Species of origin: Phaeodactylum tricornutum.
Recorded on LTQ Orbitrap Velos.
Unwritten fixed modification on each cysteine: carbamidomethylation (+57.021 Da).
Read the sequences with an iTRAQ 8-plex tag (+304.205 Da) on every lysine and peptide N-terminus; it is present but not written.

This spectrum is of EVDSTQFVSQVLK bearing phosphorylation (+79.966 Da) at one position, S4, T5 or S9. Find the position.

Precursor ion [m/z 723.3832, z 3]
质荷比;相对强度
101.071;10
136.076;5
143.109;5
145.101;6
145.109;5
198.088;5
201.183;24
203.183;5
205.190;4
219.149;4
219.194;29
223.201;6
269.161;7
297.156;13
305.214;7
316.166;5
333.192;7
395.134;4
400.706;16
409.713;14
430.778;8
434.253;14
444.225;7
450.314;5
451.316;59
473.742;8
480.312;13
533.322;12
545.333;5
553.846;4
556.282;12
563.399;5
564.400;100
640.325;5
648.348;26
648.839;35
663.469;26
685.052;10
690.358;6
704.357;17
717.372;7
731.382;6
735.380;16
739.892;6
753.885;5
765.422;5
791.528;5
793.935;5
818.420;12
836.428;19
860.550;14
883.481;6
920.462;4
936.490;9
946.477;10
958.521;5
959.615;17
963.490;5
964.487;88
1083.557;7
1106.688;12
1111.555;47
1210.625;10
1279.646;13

The fragment evidence, b5 at 836.428, b6 at 964.487 and b7 at 1111.555, agrees with S9 but not with T5. What is seen for b5 at 836.428, b6 at 964.487 and b7 at 1111.555 fits S9 and does not fit S4. The site is S9, and the peptide is written EVDSTQFVS(ph)QVLK.

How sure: firm, 99%
Annotated peaks:
ion	m/z
y1	451.316
y2	564.400
y3	663.469
y4	791.528
y5	958.521
y11²⁺	818.420
b1	434.253
b2	533.322
b3	648.348
b4	735.380
b5	836.428
b6	964.487
b7	1111.555
b8	1210.625
y5-H3PO4	860.550
y5-H3PO4²⁺	430.778
y6-H3PO4	959.615
y6-H3PO4²⁺	480.312
y7-H3PO4	1106.688
y7-H3PO4²⁺	553.846
b6-H2O	946.477
b9-H3PO4	1279.646
a6	936.490
a7	1083.557
int(VS(ph)Q)	395.134
imm(Q)	101.071
cleaved tag	305.214